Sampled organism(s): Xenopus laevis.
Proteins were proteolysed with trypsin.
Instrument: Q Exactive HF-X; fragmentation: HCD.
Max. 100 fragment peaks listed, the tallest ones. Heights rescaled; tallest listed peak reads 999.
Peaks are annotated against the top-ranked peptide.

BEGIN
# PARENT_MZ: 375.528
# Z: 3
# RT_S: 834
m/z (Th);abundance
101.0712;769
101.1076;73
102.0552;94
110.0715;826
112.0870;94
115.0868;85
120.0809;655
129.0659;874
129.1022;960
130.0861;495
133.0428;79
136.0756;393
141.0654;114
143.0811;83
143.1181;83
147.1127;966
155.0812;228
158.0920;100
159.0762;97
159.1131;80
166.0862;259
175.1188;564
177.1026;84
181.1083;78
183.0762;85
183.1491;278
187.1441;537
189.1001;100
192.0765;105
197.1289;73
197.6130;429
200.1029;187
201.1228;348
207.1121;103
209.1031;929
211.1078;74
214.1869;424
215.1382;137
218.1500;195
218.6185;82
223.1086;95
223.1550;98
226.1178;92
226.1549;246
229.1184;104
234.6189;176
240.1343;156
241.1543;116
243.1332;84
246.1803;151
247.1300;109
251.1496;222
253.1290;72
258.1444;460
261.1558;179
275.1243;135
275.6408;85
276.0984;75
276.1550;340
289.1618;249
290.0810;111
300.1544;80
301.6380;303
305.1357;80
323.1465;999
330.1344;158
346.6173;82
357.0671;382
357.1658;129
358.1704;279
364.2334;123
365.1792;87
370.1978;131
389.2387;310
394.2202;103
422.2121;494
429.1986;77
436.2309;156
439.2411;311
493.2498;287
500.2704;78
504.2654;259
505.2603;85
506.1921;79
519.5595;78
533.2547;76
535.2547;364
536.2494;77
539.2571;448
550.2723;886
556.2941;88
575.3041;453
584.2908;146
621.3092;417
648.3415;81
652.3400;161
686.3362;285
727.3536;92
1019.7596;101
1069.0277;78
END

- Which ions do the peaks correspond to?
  {"147.1127": "y1 +K", "276.1550": "y2 +E", "389.2387": "y3 +L", "504.2654": "y4 +D", "575.3041": "y5 +A", "209.1031": "b2 +AH", "323.1465": "b3 +N", "422.2121": "b4 +V", "550.2723": "b5 +Q", "275.6408": "b5^2", "621.3092": "b6 +A", "129.1022": "y1-18", "130.0861": "y1-17", "258.1444": "y2-18", "686.3362": "y6-17", "305.1357": "b3-18", "181.1083": "a2", "394.2202": "a4", "300.1544": "int ADL", "429.1986": "int ADLE", "101.0712": "Q immonium", "101.1076": "K immonium", "102.0552": "E immonium", "110.0715": "H immonium"}

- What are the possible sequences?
  1. AHNVQADLEK (prob. 99%)

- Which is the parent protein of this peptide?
  MGC114910 protein (MGC114910, Q4V7Z2), residues 449 to 458 (shared; other genes: 2).

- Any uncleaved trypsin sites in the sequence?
  No, none.

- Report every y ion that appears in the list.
  y1, y2, y3, y4 and y5.

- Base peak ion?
  m/z 323.1465 is b3: the first 3 residues (AHN), charge 1+.